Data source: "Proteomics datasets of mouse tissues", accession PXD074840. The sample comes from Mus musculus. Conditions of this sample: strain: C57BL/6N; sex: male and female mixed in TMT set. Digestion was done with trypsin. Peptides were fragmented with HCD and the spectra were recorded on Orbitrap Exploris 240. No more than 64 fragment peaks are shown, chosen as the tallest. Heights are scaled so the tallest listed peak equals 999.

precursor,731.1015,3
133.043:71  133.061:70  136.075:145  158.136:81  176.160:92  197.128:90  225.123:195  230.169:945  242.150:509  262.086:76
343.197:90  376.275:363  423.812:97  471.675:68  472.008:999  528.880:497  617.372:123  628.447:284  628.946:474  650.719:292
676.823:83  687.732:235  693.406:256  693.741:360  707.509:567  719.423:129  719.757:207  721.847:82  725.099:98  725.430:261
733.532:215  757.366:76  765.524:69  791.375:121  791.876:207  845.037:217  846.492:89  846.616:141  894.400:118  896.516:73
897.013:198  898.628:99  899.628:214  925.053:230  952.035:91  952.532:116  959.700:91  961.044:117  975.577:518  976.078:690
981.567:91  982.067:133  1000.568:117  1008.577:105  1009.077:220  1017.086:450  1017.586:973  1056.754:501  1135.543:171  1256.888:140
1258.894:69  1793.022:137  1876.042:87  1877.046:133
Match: LQTC[+57.0215]C[+57.0215]DK[+229.1629]PLLK[+229.1629]K[+229.1629] (0.99)
Chemical formula: C88[13C]12H174N21[15N]3O25S2
Calculated monoisotopic mass: 2190.2837 Da
Mass error: -0.5 ppm
Share of listed intensity explained: 50%
Bonds covered: 10 of 11
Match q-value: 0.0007
Organism: Mus musculus
Precursor neutral mass: 2190.283 Da
Labelled peaks:
133.043:71(immonium C(cam))  133.061:70(none)  136.075:145(none)  158.136:81(none)  176.160:92(none)  197.128:90(none)  225.123:195(b2-NH3)  230.169:945(tag ion)  242.150:509(b2)  262.086:76(none)
343.197:90(b3)  376.275:363(y1)  423.812:97(y3 2+)  471.675:68(none)  472.008:999(none)  528.880:497(y5 2+)  617.372:123(none)  628.447:284(none)  628.946:474(none)  650.719:292(y10 3+)
676.823:83(none)  687.732:235(none)  693.406:256(y11 3+)  693.741:360(y11 3+ iso1)  707.509:567(y6 2+)  719.423:129(none)  719.757:207(none)  721.847:82(none)  725.099:98(precursor-H2O 3+)  725.430:261(precursor-NH3 3+)
733.532:215(y2)  757.366:76(none)  765.524:69(none)  791.375:121(none)  791.876:207(none)  845.037:217(y8 2+)  846.492:89(none)  846.616:141(y3)  894.400:118(none)  896.516:73(none)
897.013:198(none)  898.628:99(none)  899.628:214(none)  925.053:230(y9 2+)  952.035:91(none)  952.532:116(none)  959.700:91(y4)  961.044:117(none)  975.577:518(y10 2+)  976.078:690(y10 2+ iso1)
981.567:91(none)  982.067:133(none)  1000.568:117(none)  1008.577:105(none)  1009.077:220(none)  1017.086:450(none)  1017.586:973(none)  1056.754:501(y5)  1135.543:171(b7)  1256.888:140(none)
1258.894:69(none)  1793.022:137(none)  1876.042:87(none)  1877.046:133(none)